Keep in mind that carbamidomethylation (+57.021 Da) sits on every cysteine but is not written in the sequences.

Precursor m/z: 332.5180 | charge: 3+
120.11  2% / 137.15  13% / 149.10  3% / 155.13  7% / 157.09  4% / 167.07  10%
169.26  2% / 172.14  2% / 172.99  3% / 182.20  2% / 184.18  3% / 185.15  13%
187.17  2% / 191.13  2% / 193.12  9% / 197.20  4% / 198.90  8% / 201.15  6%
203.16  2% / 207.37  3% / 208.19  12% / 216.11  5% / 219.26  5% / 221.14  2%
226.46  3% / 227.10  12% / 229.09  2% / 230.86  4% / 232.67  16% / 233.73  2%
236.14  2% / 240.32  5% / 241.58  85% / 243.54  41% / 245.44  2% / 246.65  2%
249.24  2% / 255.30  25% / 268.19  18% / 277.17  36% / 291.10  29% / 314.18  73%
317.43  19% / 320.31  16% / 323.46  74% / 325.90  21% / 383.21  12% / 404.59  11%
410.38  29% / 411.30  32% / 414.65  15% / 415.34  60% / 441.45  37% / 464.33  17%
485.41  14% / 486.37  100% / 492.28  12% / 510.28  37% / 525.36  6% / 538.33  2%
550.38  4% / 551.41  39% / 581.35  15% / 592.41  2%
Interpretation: GHDSIAIFK(+8) 80%
Observed mass: 994.532 Da
Matched peaks:
imm F: 120.11
y_1-H2O: 137.15
y_1: 155.13
a_2: 167.07
y_3++: 208.19
y_4++: 243.54
b_6++: 291.10
y_3: 415.34
y_4: 486.37
b_5-H2O: 492.28
b_5: 510.28
b_6: 581.35

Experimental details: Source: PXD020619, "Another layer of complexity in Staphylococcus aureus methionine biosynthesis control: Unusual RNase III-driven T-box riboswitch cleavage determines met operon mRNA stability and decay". Source organism: Staphylococcus aureus subsp. aureus str. Newman. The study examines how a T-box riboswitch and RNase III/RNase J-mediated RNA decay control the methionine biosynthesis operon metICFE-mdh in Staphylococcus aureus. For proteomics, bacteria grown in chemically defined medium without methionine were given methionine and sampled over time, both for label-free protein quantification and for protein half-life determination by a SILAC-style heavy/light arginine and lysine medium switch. Recorded for this sample: strain: Newman; material: cells; medium: chemically defined medium without methionine; treatment: methionine addition after methionine deprivation; dose: 10 mM methionine. Digested with trypsin. Fragment m/z values are accurate only to about 0.5.